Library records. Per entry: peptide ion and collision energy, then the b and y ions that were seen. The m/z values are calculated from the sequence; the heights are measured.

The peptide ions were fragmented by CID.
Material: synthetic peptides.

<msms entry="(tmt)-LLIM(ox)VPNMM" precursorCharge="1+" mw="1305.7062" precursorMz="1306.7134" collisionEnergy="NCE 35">
<mz_values>815.526 716.458 1157.662 569.422 456.338 1026.622 492.194 591.263 964.466 738.298 851.382</mz_values>
<intensity_values>999 529 340 330 160 90 50 20 20 10 10</intensity_values>
<annotation>"b5" "b4" "b8" "b3" "b2" "b7" "y4" "y5" "y8" "y6" "y7"</annotation>
</msms>

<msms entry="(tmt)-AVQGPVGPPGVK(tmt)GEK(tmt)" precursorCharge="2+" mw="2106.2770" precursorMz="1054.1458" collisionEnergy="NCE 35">
<mz_values>1326.815 1018.666 1269.793 1032.604 781.477 838.498 1579.957 1522.936 761.971 400.276 528.334 866.512 1545.952 562.340 585.356 904.046 919.598 1732.016 1172.740 376.276 635.400 663.911 773.479 1075.688 1708.016 790.482 854.512 935.551 1188.694 1425.883 586.874 801.990 1089.625 301.207 682.409 713.445 1807.084</mz_values>
<intensity_values>999 749 708 583 541 541 416 375 333 291 291 291 291 250 250 250 250 250 208 166 166 166 166 166 166 125 125 125 125 125 83 83 83 42 42 42 42</intensity_values>
<annotation>"y9" "y5" "y8" "b9" "b6" "b7" "y12" "y11" "y11 2+" "b2" "b3" "b14 2+" "b12" "y3" "b4" "y14 2+" "y4" "b14" "y7" "y1" "y8 2+" "y9 2+" "b12 2+" "y6" "y13" "y12 2+" "y13 2+" "b8" "b11" "y10" "y7 2+" "b13 2+" "b10" "b1" "b5" "y10 2+" "y14"</annotation>
</msms>

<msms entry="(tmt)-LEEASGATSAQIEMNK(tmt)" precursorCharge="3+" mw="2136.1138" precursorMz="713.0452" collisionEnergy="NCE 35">
<mz_values>750.402 759.409 490.319 621.359 376.276 733.380 863.486 887.467 988.515 672.377 991.544 1274.643 1146.584 897.941 1075.547 816.430 432.247 472.297 496.276 689.864 1062.582 343.254 601.339 661.353 375.704 531.794 625.834 833.419 1149.614 1250.661 1387.727 575.310 768.898</mz_values>
<intensity_values>999 929 631 614 333 281 263 245 210 193 175 140 123 105 105 88 70 70 70 70 70 53 53 53 35 35 35 35 35 35 35 18 18</intensity_values>
<annotation>"y4" "b5" "y2" "y3" "y1" "y12 2+" "y5" "b7" "b8" "b4" "y6" "b11" "b10" "y15 2+" "b9" "b6" "y5 2+" "b2" "y6 2+" "y11 2+" "y7" "b1" "b3" "y10 2+" "y4 2+" "y7 2+" "y9 2+" "y14 2+" "y8" "y9" "b12" "y8 2+" "y13 2+"</annotation>
</msms>

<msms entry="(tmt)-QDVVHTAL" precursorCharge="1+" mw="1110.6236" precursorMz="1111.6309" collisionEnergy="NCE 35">
<mz_values>671.393 808.451 473.256 572.324 980.536 909.499 358.229 754.409 441.246 639.382</mz_values>
<intensity_values>999 699 639 609 549 509 40 40 20 20</intensity_values>
<annotation>"b4" "b5" "b2" "b3" "b7" "b6" "b1" "y7" "y4" "y6"</annotation>
</msms>

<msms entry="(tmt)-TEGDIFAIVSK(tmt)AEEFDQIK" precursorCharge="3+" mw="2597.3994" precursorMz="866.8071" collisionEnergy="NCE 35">
<mz_values>1106.083 1170.112 845.993 975.035 810.474 910.514 632.309 963.498 745.393 1048.569 1226.654 761.919 650.351 818.461 1076.583 779.393 892.461 1175.651 712.385 984.056 460.260 979.473 388.255 1134.602 927.514 1423.763 490.240 503.282 908.436 1070.080 668.869 1041.570 1336.731 1522.831 260.197 331.218 1262.683 454.722 517.282 1635.916</mz_values>
<intensity_values>999 739 699 609 450 370 300 260 240 180 180 170 160 130 130 120 120 120 100 100 80 80 70 70 60 60 50 50 50 50 30 30 30 30 20 20 20 10 10 10</intensity_values>
<annotation>"b16 2+" "b17 2+" "b12 2+" "b14 2+" "b11 2+" "b13 2+" "b4" "b7" "b5" "b15 2+" "b18 2+" "y11 2+" "y5" "y12 2+" "b8" "y6" "b6" "b9" "y10 2+" "y15 2+" "b2" "y8" "y3" "y18 2+" "y14 2+" "y10" "y8 2+" "y4" "y7" "y17 2+" "y9 2+" "y16 2+" "y9" "y11" "y2" "b1" "b10" "y7 2+" "b3" "y12"</annotation>
</msms>

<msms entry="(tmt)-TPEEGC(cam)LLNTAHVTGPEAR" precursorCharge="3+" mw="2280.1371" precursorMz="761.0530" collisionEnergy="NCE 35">
<mz_values>729.389 630.321 776.885 1018.501 743.377 866.448 826.419 975.971 1016.492 529.273 903.408 937.485 905.454 1054.020 686.356 876.943 1129.576 1152.576 557.313 1038.533 1415.704 246.156 433.728 331.218 519.770 633.333 798.402 862.923 472.251 576.791 689.875 953.980 1243.619 1265.660 375.199 469.246 927.444 769.891</mz_values>
<intensity_values>999 445 326 304 293 271 217 185 163 141 130 130 119 109 98 98 98 87 76 76 76 65 65 54 54 54 54 54 43 43 43 33 33 33 22 22 22 11</intensity_values>
<annotation>"y7" "y6" "b12 2+" "b17 2+" "b5" "y8" "b13 2+" "y18 2+" "b7" "y5" "b6" "y9" "b15 2+" "b18 2+" "b4" "b14 2+" "b8" "y11" "b3" "y10" "b11" "y2" "y8 2+" "b1" "y10 2+" "y12 2+" "y15 2+" "y16 2+" "y4" "y11 2+" "y13 2+" "b16 2+" "b9" "y12" "y3" "y9 2+" "y17 2+" "y14 2+"</annotation>
</msms>

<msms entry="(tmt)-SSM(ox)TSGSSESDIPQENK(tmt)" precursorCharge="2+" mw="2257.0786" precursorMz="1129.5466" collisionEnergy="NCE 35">
<mz_values>844.473 957.557 1301.536 1414.620 1099.478 490.319 1159.616 1072.584 619.361 1375.690 1519.744 1606.776 1768.774</mz_values>
<intensity_values>999 599 480 480 200 120 120 80 40 40 40 40 40</intensity_values>
<annotation>"y5" "y6" "b11" "b12" "b9" "y2" "y8" "y7" "y3" "y10" "y12" "y13" "b15"</annotation>
</msms>

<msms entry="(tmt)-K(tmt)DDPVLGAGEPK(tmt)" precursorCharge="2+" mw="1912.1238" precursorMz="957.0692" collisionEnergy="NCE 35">
<mz_values>817.482 1096.656 473.328 1440.810 702.455 1211.683 787.451 1126.687 659.393 900.535 1254.746 720.909 1013.603 1326.710 376.276 587.428 1183.709 730.430 1311.767 602.371 769.435 914.535</mz_values>
<intensity_values>999 899 410 370 330 200 120 90 80 80 60 50 50 50 40 40 40 30 30 10 10 10</intensity_values>
<annotation>"b3" "y9" "y2" "b10" "b2" "y10" "y6" "b6" "y4" "y7" "b8" "b10 2+" "b5" "y11" "y1" "b1" "b7" "y5" "b9" "y3" "b11 2+" "b4"</annotation>
</msms>

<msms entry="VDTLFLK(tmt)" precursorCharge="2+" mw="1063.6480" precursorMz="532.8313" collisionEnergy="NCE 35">
<mz_values>489.360 376.276 636.428 689.387 576.303 429.234 425.784 316.150 749.512 375.260 215.103 483.297 850.560</mz_values>
<intensity_values>999 959 909 450 420 230 170 120 70 60 40 20 20</intensity_values>
<annotation>"y2" "y1" "y3" "b6" "b5" "b4" "y5 2+" "b3" "y4" "y4 2+" "b2" "y6 2+" "y5"</annotation>
</msms>

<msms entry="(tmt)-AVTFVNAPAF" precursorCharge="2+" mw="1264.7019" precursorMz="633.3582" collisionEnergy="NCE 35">
<mz_values>932.540 334.176 747.460 861.503 405.213 519.256 501.323 618.325 648.392 237.123 400.276 866.441 1100.630</mz_values>
<intensity_values>999 519 120 90 60 60 30 30 30 10 10 10 10</intensity_values>
<annotation>"b7" "y3" "b5" "b6" "y4" "y5" "b3" "y6" "b4" "y2" "b2" "y8" "b9"</annotation>
</msms>

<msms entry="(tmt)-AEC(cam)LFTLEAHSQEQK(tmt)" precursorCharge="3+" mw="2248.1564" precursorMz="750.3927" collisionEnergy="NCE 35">
<mz_values>848.468 1264.645 873.422 701.355 850.433 1193.607 376.276 504.334 951.481 937.451 985.526 761.435 493.267 633.377 830.449 703.365 910.464 590.281 1056.564 301.207 700.373 528.785 808.901 430.250 773.907 1064.565 317.192 649.849 381.221 593.307 424.737 974.985 1185.606 1298.690 252.671 1546.806</mz_values>
<intensity_values>999 420 340 330 320 300 270 250 240 230 220 210 200 200 200 190 180 130 130 110 110 100 90 80 70 70 50 50 30 30 20 20 20 20 10 10</intensity_values>
<annotation>"y5" "b9" "b13 2+" "b10 2+" "b5" "b8" "y1" "y2" "b6" "b14 2+" "y6" "y4" "y6 2+" "y3" "y12 2+" "b4" "y13 2+" "b3" "y7" "b1" "y10 2+" "y7 2+" "b12 2+" "b2" "y11 2+" "b7" "y3 2+" "y9 2+" "y4 2+" "y8 2+" "y5 2+" "y14 2+" "y8" "y9" "y2 2+" "y11"</annotation>
</msms>

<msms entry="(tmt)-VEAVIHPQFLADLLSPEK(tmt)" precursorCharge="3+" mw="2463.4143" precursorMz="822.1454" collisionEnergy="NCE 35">
<mz_values>689.403 775.432 602.371 831.974 888.516 878.530 625.858 741.471 932.033 802.487 915.571 682.400 717.919 1030.598 1101.635 376.276 628.387 552.324 793.953 1214.719 1045.080 439.768 529.318 1361.788 458.281 505.318 1004.077 1103.641 345.205 862.483 919.025 1586.899 329.239 488.295 968.559 1363.794</mz_values>
<intensity_values>999 959 929 659 599 569 420 360 350 330 270 250 240 220 210 150 140 110 80 80 70 60 50 50 40 40 30 30 20 20 20 20 10 10 10 10</intensity_values>
<annotation>"y4" "b12 2+" "y3" "b13 2+" "b14 2+" "b6" "b9 2+" "b5" "b15 2+" "y5" "y6" "b10 2+" "b11 2+" "y7" "y8" "y1" "b4" "b8 2+" "y12 2+" "y9" "b17 2+" "b6 2+" "b3" "y10" "b2" "y2" "y16 2+" "b8" "y4 2+" "y13 2+" "y14 2+" "y12" "b1" "b7 2+" "y15 2+" "b10"</annotation>
</msms>

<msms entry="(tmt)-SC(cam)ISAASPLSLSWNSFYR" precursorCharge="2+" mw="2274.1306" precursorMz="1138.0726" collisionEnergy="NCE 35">
<mz_values>1369.690 906.455 819.423 748.386 1456.722 677.349 1685.828 1527.759 959.437 590.317 477.233 1116.592 1072.521 1159.553 872.405 1598.796 1203.624 1403.740 1316.708 572.283 686.326 1798.912 1003.508 1958.943 843.418 1703.862 979.975 1272.637 485.251 1589.819 317.202 1790.894 1937.963 338.182 685.349</mz_values>
<intensity_values>999 889 869 669 659 490 450 430 390 350 340 270 260 260 230 210 170 170 110 100 100 90 80 80 60 60 40 40 30 30 20 20 20 10 10</intensity_values>
<annotation>"y11" "b7" "b6" "b5" "y12" "b4" "y15" "y13" "y7" "b3" "b2" "b9" "y8" "y9" "y6" "y14" "b10" "b12" "b11" "y4" "y5" "y16" "b8" "y17" "y15 2+" "b14" "y17 2+" "y10" "y3" "b13" "b1" "b15" "b16" "y2" "y11 2+"</annotation>
</msms>